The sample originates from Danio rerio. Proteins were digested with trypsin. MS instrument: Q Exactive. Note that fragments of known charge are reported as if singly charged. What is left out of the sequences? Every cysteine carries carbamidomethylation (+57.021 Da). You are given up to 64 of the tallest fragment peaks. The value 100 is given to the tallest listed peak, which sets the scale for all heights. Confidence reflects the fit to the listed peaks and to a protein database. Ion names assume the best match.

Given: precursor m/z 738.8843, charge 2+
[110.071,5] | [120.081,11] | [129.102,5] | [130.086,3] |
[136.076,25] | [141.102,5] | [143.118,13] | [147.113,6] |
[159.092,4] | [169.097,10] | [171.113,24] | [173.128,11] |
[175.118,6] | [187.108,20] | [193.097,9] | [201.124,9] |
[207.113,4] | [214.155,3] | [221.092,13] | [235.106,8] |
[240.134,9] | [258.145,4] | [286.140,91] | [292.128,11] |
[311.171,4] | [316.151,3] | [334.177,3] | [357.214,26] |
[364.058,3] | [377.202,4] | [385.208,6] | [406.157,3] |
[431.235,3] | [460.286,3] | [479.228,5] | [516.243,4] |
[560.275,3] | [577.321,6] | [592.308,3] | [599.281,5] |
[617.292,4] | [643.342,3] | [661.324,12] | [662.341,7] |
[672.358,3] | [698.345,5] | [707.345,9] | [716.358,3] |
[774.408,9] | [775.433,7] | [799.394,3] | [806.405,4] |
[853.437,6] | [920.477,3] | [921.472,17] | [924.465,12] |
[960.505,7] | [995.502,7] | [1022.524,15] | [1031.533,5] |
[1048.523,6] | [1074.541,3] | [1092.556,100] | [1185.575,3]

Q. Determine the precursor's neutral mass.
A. From (m/z − 1.00728) × 2 we get 1475.754 Da.

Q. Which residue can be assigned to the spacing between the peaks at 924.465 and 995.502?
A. The two peaks differ by 71.037; this matches alanine (A), residue mass 71.037.

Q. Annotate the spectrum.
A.
120.08: F immonium
129.10: y1-H2O
130.09: y1-NH3
141.10: int. PA-CO
143.12: a2
147.11: y1
169.10: int. PA
171.11: b2
173.13: int. TV-CO
201.12: int. TV
240.13: int. PAA
258.15: a3
286.14: b3
357.21: a4
377.20: y3
385.21: b4
516.24: int. PAAFE
577.32: y5
617.29: int. PAAFET
853.44: y7
924.47: y8
995.50: y9
1074.54: y10-H2O
1092.56: y10

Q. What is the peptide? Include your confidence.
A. {"VADVPAAFETVTEK": 0.99}

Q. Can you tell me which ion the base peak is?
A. The peak at m/z 1092.556 is y10: the last 10 residues (PAAFETVTEK), charge 1+.

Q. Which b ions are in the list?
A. b2, b3 and b4.

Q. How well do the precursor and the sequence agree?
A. From the calculated m/z, 738.8827, an error of +2.2 ppm follows.

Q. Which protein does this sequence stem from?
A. Titin isoform X1 (ttn.1, A0AC58GHJ4), residues 656 to 669.